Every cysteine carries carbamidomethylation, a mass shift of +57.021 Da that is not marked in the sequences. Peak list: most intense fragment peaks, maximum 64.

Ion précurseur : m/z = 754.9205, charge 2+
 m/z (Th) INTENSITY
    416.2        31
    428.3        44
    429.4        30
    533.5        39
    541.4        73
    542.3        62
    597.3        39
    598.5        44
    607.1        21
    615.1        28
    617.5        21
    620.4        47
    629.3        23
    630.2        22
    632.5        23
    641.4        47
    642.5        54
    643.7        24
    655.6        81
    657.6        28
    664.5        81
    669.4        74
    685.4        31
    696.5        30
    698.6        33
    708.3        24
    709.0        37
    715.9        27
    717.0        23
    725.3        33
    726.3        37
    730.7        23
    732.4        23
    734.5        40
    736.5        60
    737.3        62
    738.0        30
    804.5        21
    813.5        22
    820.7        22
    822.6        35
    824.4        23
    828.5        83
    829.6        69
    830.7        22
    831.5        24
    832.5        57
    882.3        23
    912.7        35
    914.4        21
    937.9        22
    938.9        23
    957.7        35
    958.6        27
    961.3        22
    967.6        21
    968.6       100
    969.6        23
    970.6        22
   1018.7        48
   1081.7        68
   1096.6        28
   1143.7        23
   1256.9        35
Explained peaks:
968.6 → y11+
669.4 → b7+
541.4 → b5+
1081.7 → y12+
428.3 → b4+
598.5 → b6+
597.3 → y6+
726.3 → b8+
1256.9 → b14+
912.7 → b10+
696.5 → y7+
1143.7 → b13+
813.5 → b9+
Peptide: KISVIGAGSVGSSLAY (near certain, 99%)
Mods: none; Theoretical neutral mass: 1507.8246 Da; Mass error: +1.2 ppm; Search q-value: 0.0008

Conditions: The material is from Cutibacterium granulosum DSM 20700. Digestion: trypsin. MS2 spectra: CID, acquired on Orbitrap Fusion Lumos. The fragment scans are low resolution (about ±0.5 m/z).